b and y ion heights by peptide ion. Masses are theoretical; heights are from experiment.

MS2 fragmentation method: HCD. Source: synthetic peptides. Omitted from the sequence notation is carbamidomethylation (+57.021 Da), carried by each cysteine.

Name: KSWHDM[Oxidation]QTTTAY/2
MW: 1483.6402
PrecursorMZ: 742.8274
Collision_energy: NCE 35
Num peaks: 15
182.081 100 y(1)
216.134 5 b(2)
253.118 53 y(2)
354.166 7 y(3)
401.171 6 b(6)++
465.200 29 b(7)++
515.724 24 b(8)++
539.273 34 b(4)
566.248 13 b(9)++
616.772 6 b(10)++
652.290 5 b(11)++
654.299 20 b(5)
801.335 11 b(6)
929.393 14 b(7)
1030.441 15 b(8)

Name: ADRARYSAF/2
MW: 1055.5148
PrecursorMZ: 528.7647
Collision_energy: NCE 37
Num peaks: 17
166.086 75 y(1)
187.071 9 b(2)
237.123 22 y(2)
285.659 25 b(5)++
324.155 1 y(3)
343.172 10 b(3)
367.191 5 b(6)++
410.707 14 b(7)++
414.210 3 b(4)
435.733 100 y(7)++
446.225 13 b(8)++
487.219 1 y(4)
493.246 6 y(8)++
570.311 2 b(5)
643.320 7 y(5)
714.357 28 y(6)
820.406 1 b(7)

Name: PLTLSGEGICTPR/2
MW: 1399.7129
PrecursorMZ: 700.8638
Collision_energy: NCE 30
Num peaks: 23
175.119 3 y(1)
211.144 47 b(2)
272.172 15 y(2)
312.192 54 b(3)
373.219 6 y(3)
425.276 8 b(4)
488.729 1 y(9)++
512.308 7 b(5)
533.250 13 y(4)
545.271 1 y(10)++
595.795 1 y(11)++
646.334 5 y(5)
652.337 1 y(12)++
698.372 3 b(7)
703.356 32 y(6)
755.393 1 b(8)
832.398 12 y(7)
868.477 1 b(9)
889.420 57 y(8)
976.452 100 y(9)
1089.536 42 y(10)
1190.583 76 y(11)
1303.667 12 y(12)

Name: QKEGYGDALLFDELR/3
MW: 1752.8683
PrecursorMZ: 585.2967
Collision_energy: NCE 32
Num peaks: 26
175.119 8 y(1)
257.161 1 b(2)
288.203 14 y(2)
340.174 4 y(5)++
386.203 1 b(3)
389.672 3 b(7)++
396.716 3 y(6)++
417.246 18 y(3)
425.190 6 b(8)++
443.225 1 b(4)
453.258 1 y(7)++
481.733 2 b(9)++
532.273 37 y(4)
538.275 1 b(10)++
606.288 1 b(5)
663.310 2 b(6)
679.341 100 y(5)
778.337 3 b(7)
792.425 60 y(6)
849.374 14 b(8)
905.509 8 y(7)
962.458 11 b(9)
976.546 2 y(8)
1075.542 1 b(10)
1091.573 1 y(9)
1148.595 1 y(10)